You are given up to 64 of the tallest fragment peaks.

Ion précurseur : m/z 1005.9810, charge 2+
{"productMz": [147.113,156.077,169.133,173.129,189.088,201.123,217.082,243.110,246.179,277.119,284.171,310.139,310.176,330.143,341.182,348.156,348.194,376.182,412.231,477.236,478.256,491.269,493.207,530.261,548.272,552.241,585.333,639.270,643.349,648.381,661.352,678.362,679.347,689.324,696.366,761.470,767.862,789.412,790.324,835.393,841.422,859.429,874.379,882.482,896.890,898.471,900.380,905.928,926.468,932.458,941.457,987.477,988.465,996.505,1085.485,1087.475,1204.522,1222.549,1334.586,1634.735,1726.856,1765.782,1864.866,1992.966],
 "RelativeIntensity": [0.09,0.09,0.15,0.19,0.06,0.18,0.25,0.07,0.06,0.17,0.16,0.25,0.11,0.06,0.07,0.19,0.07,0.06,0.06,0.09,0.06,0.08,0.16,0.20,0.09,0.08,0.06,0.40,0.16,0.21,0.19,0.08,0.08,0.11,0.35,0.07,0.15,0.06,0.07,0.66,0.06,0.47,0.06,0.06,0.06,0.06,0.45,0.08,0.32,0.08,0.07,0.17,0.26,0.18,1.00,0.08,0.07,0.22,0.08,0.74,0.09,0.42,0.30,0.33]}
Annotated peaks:
147.113,y1
173.129,a2
201.123,b2
246.179,y2
277.119,internal FE
330.143,internal FEA-18
348.156,internal FEA
348.194,b3
477.236,b4
491.269,y4
530.261,b5-18
548.272,b5
643.349,b6-18
661.352,b6
767.862,y13^2
789.412,b7
874.379,b15-18^2
900.380,y7-17
905.928,y15^2
926.468,b8
1085.485,y9
1204.522,y10-18
1222.549,y10
1634.735,b14
1765.782,b15
1864.866,b16
Match: TVFEALQHPAC[+57.0215]HENMVK, high, 99%
Modifications: carbamidomethylation on C11 | Chemical formula: C87H135N25O26S2 | Precursor error: +1.1 ppm | Explained intensity: 50% | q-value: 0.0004 | Precursor neutral mass: 2009.947 Da | Order taken from the database: T1-V2, P9-E13

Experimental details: The sample was taken from Nematostella vectensis. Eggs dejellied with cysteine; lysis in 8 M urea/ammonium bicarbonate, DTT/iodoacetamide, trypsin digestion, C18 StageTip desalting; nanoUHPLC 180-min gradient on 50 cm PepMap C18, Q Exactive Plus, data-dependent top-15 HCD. Digested with trypsin. Where isotope peaks gave a fragment's charge, it was converted to its singly charged m/z.